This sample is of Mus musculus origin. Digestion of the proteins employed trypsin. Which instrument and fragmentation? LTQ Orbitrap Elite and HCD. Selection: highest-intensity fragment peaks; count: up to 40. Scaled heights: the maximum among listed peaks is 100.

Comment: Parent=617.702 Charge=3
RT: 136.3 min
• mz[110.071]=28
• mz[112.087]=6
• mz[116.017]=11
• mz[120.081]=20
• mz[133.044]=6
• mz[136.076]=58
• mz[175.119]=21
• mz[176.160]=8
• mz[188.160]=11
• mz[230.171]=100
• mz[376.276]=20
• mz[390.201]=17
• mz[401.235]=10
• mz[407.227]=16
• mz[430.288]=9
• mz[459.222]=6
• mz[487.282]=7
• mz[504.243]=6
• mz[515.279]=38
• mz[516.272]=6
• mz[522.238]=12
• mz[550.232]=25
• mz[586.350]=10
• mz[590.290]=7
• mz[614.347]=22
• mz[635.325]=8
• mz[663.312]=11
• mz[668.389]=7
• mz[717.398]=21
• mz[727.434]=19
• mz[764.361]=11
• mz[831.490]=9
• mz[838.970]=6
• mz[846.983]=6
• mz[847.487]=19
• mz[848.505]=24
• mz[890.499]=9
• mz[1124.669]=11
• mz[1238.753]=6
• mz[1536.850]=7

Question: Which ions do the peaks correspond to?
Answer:
m/z 175.119: y1
m/z 848.505: y5
m/z 1124.669: y7
m/z 401.235: b2
m/z 515.279: b3
m/z 614.347: b4
m/z 727.434: b5
m/z 890.499: b6
m/z 831.490: y5-NH3
m/z 487.282: a3
m/z 586.350: a4
m/z 112.087: R-NH3 immonium
m/z 136.076: Y immonium
m/z 230.171: cleaved tag

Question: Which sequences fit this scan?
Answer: (+229.16)-GNNVLYISTQK(+229.16)R [firm]

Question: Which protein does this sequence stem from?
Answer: U6 snRNA-associated Sm-like protein LSm6 (Lsm6, P62313), residues 67 to 78.

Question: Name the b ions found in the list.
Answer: b2, b3, b4, b5 and b6.

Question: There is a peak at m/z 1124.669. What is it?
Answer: The ion y7 gives the peak at m/z 1124.669; it corresponds to the last 7 residues (YISTQKR), charge 1+.